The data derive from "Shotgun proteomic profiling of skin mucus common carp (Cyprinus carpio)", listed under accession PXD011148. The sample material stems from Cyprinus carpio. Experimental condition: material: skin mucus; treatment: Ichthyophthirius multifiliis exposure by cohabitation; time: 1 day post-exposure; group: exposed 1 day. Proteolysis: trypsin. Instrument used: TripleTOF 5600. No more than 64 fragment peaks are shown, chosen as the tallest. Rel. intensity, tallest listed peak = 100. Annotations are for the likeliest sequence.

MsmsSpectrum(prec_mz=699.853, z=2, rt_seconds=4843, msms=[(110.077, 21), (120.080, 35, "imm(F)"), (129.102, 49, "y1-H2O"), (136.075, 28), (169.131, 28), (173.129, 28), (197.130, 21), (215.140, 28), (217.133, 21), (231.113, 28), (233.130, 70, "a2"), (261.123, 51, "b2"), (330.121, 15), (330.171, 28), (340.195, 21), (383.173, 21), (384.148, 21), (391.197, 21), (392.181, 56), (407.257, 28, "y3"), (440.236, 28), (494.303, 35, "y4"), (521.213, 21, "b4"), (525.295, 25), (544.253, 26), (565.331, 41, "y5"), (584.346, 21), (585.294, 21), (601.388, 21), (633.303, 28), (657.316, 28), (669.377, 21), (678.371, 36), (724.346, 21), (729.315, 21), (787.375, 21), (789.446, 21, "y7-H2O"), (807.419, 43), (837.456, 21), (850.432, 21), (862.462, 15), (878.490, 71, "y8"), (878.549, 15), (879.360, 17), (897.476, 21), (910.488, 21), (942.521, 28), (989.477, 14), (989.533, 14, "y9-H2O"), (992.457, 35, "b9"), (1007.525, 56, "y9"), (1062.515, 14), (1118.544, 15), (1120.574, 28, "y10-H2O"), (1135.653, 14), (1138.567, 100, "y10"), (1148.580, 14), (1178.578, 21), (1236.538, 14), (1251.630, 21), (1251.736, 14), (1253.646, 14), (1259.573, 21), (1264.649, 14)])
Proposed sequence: M[Oxidation]LMEAELASFLK - 99%
Modifications: oxidation on M1; Calculated mass: 1397.6935 Da; Matched intensity: 38%; Neutral mass: 1397.691 Da; Residues whose order the peaks leave open: M1-L2, A5-L7, F10-K12